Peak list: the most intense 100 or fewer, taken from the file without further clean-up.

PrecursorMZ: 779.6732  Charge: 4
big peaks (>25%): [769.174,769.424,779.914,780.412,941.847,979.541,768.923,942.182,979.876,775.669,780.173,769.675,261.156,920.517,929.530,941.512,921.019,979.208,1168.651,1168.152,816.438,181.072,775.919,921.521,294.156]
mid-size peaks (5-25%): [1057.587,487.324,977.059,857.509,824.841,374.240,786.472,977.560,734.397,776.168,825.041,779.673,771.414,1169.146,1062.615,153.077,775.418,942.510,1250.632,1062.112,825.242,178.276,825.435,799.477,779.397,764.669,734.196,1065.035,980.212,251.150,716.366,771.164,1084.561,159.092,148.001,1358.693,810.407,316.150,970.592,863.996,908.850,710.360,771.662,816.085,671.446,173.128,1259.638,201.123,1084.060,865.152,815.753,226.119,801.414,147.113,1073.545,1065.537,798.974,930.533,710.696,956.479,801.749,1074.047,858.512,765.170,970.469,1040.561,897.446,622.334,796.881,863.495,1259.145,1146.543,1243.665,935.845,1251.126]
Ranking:
1) (carb)-HLTEEKPDGLINEATRQVALADAILINK - leaning
Neutral mass: 3114.664 Da
Interpreted peaks: 147.113 y1 +K; 261.156 y2 +N; 374.240 y3 +I; 487.324 y4 +L; 671.446 y6 +AI; 786.472 y7 +D; 857.509 y8 +A; 970.592 y9 +L; 798.974 y15²⁺; 863.495 y16²⁺ +E; 920.517 y17²⁺ +N; 977.059 y18²⁺ +I; 1062.112 y20²⁺ +GL; 1168.152 y22²⁺ +PD; 941.512 y26³⁺; 979.208 y27³⁺ +L; 181.072 b1 +(carb)-H; 294.156 b2 +L; 1073.545 b19²⁺; 815.753 b22³⁺ +LAD; 1146.543 b10-NH3; 1065.035 b19-NH3²⁺; 153.077 a1; 775.418 precursor-NH3⁴⁺; 779.673 precursor⁴⁺; 775.669 precursor-NH3⁴⁺ M+1; 775.919 precursor-NH3⁴⁺ M+2; 776.168 precursor-NH3⁴⁺ M+3; 799.477 y15²⁺ M+1; 816.085 b22³⁺ M+1; 858.512 y8 M+1; 863.996 y16²⁺ M+1; 921.019 y17²⁺ M+1; 921.521 y17²⁺ M+2; 941.847 y26³⁺ M+1; 942.182 y26³⁺ M+2; 942.510 y26³⁺ M+3; 977.560 y18²⁺ M+1; 979.541 y27³⁺ M+1; 979.876 y27³⁺ M+2; 980.212 y27³⁺ M+3; 1062.615 y20²⁺ M+1; 1065.537 b19-NH3²⁺ M+1; 1074.047 b19²⁺ M+1; 1168.651 y22²⁺ M+1; 1169.146 y22²⁺ M+2

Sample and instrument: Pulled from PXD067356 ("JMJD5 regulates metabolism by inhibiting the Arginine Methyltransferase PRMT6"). The study covers Homo sapiens and Mus musculus. Experimental condition: genotype: JMJD5 catalytically dead mutant. Proteins were digested with trypsin. The instrument was Orbitrap Fusion Lumos, and the fragmentation method was HCD.